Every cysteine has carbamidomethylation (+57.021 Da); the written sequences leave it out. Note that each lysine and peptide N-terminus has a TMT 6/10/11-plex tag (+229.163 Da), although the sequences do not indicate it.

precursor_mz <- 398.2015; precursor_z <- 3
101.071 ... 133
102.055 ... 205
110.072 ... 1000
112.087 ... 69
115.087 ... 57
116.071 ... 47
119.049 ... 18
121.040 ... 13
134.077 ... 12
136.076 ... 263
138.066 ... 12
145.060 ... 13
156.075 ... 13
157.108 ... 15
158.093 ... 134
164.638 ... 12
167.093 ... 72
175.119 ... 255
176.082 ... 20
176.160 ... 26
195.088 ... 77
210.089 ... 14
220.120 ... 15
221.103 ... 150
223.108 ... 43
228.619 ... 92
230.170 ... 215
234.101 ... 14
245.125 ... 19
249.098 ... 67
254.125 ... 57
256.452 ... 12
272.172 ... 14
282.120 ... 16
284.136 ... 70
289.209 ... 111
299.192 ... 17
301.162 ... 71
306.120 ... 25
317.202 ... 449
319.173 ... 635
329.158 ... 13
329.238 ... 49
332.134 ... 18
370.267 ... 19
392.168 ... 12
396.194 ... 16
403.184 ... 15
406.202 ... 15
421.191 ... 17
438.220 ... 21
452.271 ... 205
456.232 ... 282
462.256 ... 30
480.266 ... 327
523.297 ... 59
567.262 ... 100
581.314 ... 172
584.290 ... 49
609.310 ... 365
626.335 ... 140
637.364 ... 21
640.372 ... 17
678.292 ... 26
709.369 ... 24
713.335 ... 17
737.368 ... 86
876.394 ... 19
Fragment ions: 175.12 y1 +R, 319.17 y3 +GS, 456.23 y4 +H, 228.62 y4²⁺, 584.29 y5 +Q, 713.34 y6 +E, 876.39 y7 +Y, 317.20 b1 +S, 480.27 b2 +Y, 609.31 b3 +E, 737.37 b4 +Q, 157.11 y1-H2O, 158.09 y1-NH3, 245.13 y2-NH3, 301.16 y3-H2O, 438.22 y4-H2O, 567.26 y5-NH3, 284.14 y5-NH3²⁺, 462.26 b2-H2O, 289.21 a1, 452.27 a2, 581.31 a3, 709.37 a4, 145.06 int(GS), 167.09 int(HG-CO), 195.09 int(HG), 282.12 int(HGS), 101.07 immonium Q, 102.06 immonium E, 110.07 immonium H, 112.09 immonium R-NH3, 136.08 immonium Y, 230.17 intact tag
Proposed peptide: SYEQHGSR
How sure: 99%
PTMs: only the fixed ones | Chemical formula: C47[13C]4H78N15[15N]O17 | Error: -0.7 ppm | Explained intensity: 84% | Cleavages seen: 6 of 7 | From protein: Hornerin (HRNR, Q86YZ3) | Observed mass: 1191.583 Da | Termini: one end was not made by the enzyme | Order not fixed by the main ion series: G6-S7

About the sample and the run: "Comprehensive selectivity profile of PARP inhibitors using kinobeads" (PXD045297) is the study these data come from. Origin (species): Homo sapiens. Kinobeads competition pull-down with PARP inhibitors (olaparib, talazoparib, niraparib) in a lysate mix of human cell lines and placenta, in a 9-point dose-response with TMT quantification. The aim is to find kinase off-targets of each inhibitor. Sample details: material: lysate mix of HEK293, K-562, HepG2 cells and placenta; method: kinobeads pull-down, TMT labelled. Peptides were produced with trypsin as the protease.